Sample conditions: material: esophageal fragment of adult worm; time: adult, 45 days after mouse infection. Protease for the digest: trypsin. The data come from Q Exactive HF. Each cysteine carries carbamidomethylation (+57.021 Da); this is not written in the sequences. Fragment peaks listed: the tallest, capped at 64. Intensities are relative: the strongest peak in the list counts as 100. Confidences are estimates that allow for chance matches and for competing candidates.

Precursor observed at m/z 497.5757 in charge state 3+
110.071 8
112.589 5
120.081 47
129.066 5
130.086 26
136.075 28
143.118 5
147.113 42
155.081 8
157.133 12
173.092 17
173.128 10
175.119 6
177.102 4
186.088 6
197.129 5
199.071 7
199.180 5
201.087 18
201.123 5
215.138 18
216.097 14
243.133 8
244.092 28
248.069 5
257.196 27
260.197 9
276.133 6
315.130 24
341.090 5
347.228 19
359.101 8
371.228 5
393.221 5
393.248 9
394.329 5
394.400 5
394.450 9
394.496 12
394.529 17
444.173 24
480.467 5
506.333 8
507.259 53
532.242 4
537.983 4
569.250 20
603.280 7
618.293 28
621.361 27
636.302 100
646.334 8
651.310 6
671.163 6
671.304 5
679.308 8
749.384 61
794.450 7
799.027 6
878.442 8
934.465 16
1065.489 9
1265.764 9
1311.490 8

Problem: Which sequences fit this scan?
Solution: NEAEIGGALECSLK
Assignment confidence: 99%

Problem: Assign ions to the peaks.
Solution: 129.066 (int GA), 130.086 (y1-NH3), 147.113 (y1), 173.092 (int EA-CO), 173.128 (int SL-CO), 186.088 (int GGA), 201.087 (int EA), 201.123 (int SL), 215.138 (int EI-CO), 216.097 (a2), 243.133 (int EI), 244.092 (b2), 248.069 (int CS), 260.197 (y2), 315.130 (b3), 347.228 (y3), 444.173 (b4), 507.259 (y4), 618.293 (y5-H2O), 636.302 (y5), 671.304 (b7), 749.384 (y6), 934.465 (y9)

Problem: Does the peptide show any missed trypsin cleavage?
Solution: No missed cleavages.

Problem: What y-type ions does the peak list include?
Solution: y1, y2, y3, y4, y5, y6 and y9.